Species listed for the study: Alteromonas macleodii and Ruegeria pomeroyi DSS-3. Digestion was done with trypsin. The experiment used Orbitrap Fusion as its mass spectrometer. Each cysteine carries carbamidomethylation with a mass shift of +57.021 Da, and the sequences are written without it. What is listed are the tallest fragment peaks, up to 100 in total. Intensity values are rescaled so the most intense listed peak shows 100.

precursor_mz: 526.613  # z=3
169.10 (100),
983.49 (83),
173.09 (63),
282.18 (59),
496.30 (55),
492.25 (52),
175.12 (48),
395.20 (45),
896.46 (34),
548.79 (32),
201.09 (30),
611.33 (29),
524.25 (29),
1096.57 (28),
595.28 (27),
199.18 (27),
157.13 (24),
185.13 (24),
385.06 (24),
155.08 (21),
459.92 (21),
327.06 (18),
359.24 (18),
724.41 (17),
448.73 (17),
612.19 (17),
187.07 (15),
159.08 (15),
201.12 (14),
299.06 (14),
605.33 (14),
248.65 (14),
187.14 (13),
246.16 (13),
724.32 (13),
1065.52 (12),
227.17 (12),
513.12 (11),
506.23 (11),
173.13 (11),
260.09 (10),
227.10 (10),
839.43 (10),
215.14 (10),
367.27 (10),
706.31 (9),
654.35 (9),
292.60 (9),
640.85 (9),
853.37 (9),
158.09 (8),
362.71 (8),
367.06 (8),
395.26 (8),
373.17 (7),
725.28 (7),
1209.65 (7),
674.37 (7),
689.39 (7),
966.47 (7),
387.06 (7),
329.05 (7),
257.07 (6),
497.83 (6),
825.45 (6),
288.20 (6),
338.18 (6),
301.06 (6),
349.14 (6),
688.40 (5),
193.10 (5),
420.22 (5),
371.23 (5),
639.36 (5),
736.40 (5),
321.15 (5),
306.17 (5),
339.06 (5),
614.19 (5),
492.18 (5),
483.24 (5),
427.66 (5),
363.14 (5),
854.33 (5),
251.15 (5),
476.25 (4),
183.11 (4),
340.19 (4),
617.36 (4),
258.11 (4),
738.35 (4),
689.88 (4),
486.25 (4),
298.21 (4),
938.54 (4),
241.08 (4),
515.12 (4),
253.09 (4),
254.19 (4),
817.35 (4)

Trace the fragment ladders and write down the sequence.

The precursor, m/z 526.613 with charge state 3+, has neutral mass 1576.817 Da.

y ladder (C-terminus first), start = water + proton (19.018):
y1 175.12: +156.10 = R
y2 246.16: +71.04 = A
y3 359.24: +113.08 = L/I
y4 496.30: +137.06 = H
y5 611.33: +115.03 = D
y6 724.41: +113.08 = L/I
y7 839.43: +115.02 = D
y8 896.46: +57.03 = G
y9 983.49: +87.03 = S
y10 1096.57: +113.08 = L/I
y11 1209.65: +113.08 = L/I
The last y ion falls 368.17 short of MH+, which corresponds to an open gap

What the steps support is (368.17 Da)LLSGDLDHLAR; they leave the rest open. L = Leu or Ile.

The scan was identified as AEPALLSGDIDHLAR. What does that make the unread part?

368.17 = AEPA (calculated 368.170)
Whole peptide: calculated 1576.821 Da, measured 1576.817.

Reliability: confident, 99%
Peak assignments:
y1 +R 175.12
y2 +A 246.16
y3 +L 359.24
y4 +H 496.30
y4++ 248.65
y5 +D 611.33
y5++ 306.17
y6 +I 724.41
y6++ 362.71
y7 +D 839.43
y7++ 420.22
y8 +G 896.46
y8++ 448.73
y9 +S 983.49
y9++ 492.25
y10 +L 1096.57
y10++ 548.79
y11 +L 1209.65
y11++ 605.33
y12++ +A 640.85
y13+++ +P 459.92
b2 +AE 201.09
y1-NH3 158.09
y9-H2O++ 483.24
a2 173.09
internal PA 169.10
internal LS-CO 173.13
internal LS-H2O 183.11
internal LL-CO 199.18
internal LS 201.12
internal EP 227.10
internal LL 227.17
internal HL 251.15
internal DH 253.09
internal SGD 260.09
internal PAL 282.18
internal ALL 298.21
internal LSGD 373.17
internal PALL 395.26
Probably co-isolated: LANPEILHASIELR [z=3] - b2 185.13, y2 288.20, y5 617.36, y6 688.40, y7 825.45, y8 938.54